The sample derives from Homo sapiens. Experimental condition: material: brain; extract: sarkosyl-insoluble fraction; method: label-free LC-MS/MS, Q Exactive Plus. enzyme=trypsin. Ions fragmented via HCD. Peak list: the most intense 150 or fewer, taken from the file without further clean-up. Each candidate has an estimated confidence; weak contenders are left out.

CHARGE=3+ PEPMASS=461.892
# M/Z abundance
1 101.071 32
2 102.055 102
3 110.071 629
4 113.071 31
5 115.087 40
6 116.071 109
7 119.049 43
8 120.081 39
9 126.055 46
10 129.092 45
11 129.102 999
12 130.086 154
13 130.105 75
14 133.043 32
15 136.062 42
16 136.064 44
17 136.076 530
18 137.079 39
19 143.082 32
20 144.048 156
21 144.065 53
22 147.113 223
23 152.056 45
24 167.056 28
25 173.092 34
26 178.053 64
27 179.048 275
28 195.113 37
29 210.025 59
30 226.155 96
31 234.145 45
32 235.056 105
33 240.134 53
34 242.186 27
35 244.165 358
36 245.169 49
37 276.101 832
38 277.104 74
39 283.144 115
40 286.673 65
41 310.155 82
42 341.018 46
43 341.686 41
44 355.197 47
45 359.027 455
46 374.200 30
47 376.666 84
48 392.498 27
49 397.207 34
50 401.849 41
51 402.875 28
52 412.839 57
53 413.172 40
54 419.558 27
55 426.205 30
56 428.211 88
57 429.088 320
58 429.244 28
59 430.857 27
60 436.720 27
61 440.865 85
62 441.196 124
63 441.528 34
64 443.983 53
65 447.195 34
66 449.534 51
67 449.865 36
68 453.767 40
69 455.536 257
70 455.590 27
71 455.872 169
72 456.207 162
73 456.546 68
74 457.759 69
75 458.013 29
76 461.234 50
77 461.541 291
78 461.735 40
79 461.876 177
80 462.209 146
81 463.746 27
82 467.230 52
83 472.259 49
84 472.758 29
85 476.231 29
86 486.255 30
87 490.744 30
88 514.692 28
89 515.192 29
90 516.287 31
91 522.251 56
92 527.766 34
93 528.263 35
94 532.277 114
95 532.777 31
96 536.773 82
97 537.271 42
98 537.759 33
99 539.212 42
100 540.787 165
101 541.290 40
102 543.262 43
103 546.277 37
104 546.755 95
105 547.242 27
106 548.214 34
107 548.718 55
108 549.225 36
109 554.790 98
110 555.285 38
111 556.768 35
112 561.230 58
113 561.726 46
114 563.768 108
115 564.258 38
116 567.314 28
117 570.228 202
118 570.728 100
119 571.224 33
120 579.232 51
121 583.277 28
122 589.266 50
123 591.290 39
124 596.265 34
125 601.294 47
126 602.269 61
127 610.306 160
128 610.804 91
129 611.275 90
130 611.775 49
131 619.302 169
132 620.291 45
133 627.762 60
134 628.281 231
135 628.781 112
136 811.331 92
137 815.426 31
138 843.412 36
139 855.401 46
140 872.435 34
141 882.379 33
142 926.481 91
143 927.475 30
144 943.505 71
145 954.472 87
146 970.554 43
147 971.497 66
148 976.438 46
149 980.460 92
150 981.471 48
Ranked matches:
#1 KEIRAC[Carbamidomethyl]NVHPC[Carbamidomethyl], near certain, 99%
Formula: C56H94N20O17S2 | Explained intensity: 22% | From protein: Spondin-1 (SPON1, Q9HCB6) | Residues: 797-807 | Protein's organism: Homo sapiens | Stretches of unproven order: I3-N7
What each peak is: 179.048 (y1), 276.101 (y2), 563.768 (y9++), 628.281 (y10++), 872.435 (b7), 436.720 (b7++), 971.497 (b8), 486.255 (b8++), 554.790 (b9++), 240.134 (b2-H2O), 855.401 (b7-NH3), 428.211 (b7-NH3++), 954.472 (b8-NH3), 546.277 (b9-NH3++), 102.055 (imm. E), 110.071 (imm. H), 133.043 (imm. C(cam)), 277.104 (y2 M+1), 628.781 (y10++ M+1)